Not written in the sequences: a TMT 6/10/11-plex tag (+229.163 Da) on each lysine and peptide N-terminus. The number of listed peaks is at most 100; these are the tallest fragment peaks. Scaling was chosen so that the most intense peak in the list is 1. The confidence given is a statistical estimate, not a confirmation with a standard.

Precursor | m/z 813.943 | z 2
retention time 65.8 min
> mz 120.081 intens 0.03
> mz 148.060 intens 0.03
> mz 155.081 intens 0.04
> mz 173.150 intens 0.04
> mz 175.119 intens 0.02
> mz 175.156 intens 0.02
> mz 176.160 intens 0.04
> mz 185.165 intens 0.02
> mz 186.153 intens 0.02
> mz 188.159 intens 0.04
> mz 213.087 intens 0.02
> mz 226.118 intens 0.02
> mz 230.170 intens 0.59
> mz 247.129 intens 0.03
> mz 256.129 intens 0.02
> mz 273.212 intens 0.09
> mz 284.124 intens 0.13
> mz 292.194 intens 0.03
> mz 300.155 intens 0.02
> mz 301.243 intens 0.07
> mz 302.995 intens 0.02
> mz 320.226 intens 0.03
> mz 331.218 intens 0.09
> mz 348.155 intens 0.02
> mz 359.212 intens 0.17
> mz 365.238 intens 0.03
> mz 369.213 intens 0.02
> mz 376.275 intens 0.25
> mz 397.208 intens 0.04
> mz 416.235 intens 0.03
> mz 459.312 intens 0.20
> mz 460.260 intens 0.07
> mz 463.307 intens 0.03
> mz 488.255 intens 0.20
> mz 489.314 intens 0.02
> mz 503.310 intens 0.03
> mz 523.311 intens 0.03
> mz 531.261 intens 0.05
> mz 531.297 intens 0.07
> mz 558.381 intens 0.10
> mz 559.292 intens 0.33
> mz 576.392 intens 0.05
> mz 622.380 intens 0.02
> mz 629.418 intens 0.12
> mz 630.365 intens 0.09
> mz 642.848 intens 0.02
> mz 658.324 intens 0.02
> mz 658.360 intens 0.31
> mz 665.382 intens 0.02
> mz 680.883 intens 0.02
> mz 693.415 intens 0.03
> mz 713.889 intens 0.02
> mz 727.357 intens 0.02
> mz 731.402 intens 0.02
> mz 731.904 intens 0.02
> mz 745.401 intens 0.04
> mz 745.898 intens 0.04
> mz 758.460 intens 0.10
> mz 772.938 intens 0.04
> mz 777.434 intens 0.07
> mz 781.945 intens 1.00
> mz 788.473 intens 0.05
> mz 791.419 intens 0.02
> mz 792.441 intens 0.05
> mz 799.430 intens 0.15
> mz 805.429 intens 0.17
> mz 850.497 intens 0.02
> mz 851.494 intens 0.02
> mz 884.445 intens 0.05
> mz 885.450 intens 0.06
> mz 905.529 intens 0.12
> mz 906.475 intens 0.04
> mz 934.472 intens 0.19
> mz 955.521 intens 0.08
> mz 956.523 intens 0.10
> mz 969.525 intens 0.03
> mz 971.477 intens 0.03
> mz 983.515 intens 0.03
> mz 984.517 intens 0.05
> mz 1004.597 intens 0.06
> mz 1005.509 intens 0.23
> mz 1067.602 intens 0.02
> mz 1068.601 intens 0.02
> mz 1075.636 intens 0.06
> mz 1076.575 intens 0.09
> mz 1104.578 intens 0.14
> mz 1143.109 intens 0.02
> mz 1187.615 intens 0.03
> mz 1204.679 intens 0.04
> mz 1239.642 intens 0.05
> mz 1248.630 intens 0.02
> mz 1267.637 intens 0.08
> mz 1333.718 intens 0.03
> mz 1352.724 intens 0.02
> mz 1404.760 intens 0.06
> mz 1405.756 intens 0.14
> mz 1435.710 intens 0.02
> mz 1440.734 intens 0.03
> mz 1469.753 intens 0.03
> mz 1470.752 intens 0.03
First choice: EEAVFEAVM[Oxidation]K
ID confidence: 99%
Modifications: oxidation on M9
Molecular formula: C67[13C]8H121N13[15N]2O22S
Matched intensity: 67%
Bonds covered: 9 of 9
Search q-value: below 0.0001
Protein: Kelch-like protein 41 (KLHL41, F6W4S0)
Position in protein: 217-226
Species: Equus caballus
Residues whose order the peaks leave open: none
Annotated peaks: 376.28 = y1; 523.31 = y2; 622.38 = y3; 693.42 = y4; 969.53 = y6; 1068.60 = y7; 359.21 = b1; 488.26 = b2; 559.29 = b3; 658.36 = b4; 805.43 = b5; 934.47 = b6; 1005.51 = b7; 1104.58 = b8; 459.31 = y2-CH4SO; 558.38 = y3-CH4SO; 629.42 = y4-CH4SO; 758.46 = y5-CH4SO; 905.53 = y6-CH4SO; 1004.60 = y7-CH4SO; 1075.64 = y8-CH4SO; 1204.68 = y9-CH4SO; 1187.62 = b9-CH4SO; 331.22 = a1; 460.26 = a2; 531.30 = a3; 630.37 = a4; 777.43 = a5; 906.48 = a6; 1076.58 = a8; 781.95 = precursor-CH4SO++; 300.16 = internal EAV; 348.16 = internal FEA; 120.08 = immonium F; 230.17 = intact tag

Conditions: The sample material stems from Equus caballus. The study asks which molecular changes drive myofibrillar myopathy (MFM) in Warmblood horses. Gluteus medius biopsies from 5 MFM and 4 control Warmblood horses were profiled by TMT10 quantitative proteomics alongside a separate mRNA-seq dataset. The sample: strain: Warmblood; material: gluteus medius muscle; mixed groups: myofibrillar myopathy and control horses in one TMT10 set; extract: RIPA buffer protein extract, tryptic peptides. Protease for the digest: trypsin. The data come from Q Exactive HF.